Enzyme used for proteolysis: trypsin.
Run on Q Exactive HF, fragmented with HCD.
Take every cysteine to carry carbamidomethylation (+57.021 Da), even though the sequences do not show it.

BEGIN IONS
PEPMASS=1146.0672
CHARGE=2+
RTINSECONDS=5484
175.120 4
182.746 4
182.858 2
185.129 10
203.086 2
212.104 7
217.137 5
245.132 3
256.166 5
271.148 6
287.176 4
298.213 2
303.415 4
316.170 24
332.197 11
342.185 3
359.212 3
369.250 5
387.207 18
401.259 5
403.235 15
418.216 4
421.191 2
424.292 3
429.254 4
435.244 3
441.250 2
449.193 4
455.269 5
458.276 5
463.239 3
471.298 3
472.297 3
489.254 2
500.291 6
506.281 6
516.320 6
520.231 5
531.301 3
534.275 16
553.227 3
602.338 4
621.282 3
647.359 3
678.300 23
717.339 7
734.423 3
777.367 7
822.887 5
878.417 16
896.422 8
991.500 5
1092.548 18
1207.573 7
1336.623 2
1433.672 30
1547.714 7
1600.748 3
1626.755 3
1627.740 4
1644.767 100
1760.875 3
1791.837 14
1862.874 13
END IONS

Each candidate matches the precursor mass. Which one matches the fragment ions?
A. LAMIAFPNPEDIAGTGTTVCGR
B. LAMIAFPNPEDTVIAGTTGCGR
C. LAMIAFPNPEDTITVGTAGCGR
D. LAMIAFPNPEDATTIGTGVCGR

LAMIAFPNPEDTITVGTAGCGR, listed as C. Matched b and y ions by option: 17 for A, 19 for B, 24 for C and 17 for D.

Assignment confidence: high
Ions assigned: 175.12 is y1 | 185.13 is b2 | 203.09 is int AM | 212.10 is int PN | 217.14 is int MI-CO | 245.13 is int MI | 316.17 is b3 | 332.20 is int IAF | 387.21 is int AMIA | 401.26 is a4 | 429.25 is b4 | 449.19 is y4 | 463.24 is int MIAF | 472.30 is a5 | 500.29 is b5 | 520.23 is y5 | 553.23 is int PNPED | 621.28 is y6 | 647.36 is b6 | 678.30 is y7 | 717.34 is y14++ | 777.37 is y8 | 822.89 is y16++ | 878.42 is y9 | 896.42 is y17++ | 991.50 is y10 | 1092.55 is y11 | 1207.57 is y12 | 1336.62 is y13 | 1433.67 is y14 | 1547.71 is y15 | 1626.76 is y16-H2O | 1627.74 is y16-NH3 | 1644.77 is y16 | 1791.84 is y17 | 1862.87 is y18